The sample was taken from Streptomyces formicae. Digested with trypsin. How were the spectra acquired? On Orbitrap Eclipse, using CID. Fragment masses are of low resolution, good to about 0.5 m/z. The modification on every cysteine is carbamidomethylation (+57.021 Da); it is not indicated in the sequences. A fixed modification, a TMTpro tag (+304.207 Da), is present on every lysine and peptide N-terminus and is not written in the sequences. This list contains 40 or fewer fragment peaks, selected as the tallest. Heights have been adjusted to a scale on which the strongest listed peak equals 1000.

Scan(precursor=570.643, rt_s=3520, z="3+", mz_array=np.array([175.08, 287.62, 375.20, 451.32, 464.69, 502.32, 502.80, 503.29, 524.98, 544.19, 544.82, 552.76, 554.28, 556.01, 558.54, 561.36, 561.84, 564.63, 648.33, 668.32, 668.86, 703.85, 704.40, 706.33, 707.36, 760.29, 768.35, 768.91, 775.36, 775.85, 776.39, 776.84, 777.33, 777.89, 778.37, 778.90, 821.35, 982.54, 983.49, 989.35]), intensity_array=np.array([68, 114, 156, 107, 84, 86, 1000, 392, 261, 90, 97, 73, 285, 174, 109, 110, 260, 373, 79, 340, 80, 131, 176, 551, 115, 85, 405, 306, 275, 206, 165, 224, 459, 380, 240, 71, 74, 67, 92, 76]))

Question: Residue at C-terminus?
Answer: Arginine (R).

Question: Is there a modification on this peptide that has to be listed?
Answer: Negative.

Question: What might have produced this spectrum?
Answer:
- LRFPADTTEAER [near certain]

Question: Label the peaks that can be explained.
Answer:
  175.08 y(1)
  287.62 b(2) 2+
  375.20 y(3)
  502.80 b(6) 2+
  564.63 precursor-H2O 3+
  668.32 b(9) 2+
  703.85 b(10) 2+
  706.33 y(6)
  707.36 y(6) isotope
  768.35 b(11) 2+
  821.35 y(7)
  989.35 y(9)

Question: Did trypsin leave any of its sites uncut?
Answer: The count is 1, after R2.

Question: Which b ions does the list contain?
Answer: b2, b6, b9, b10 and b11.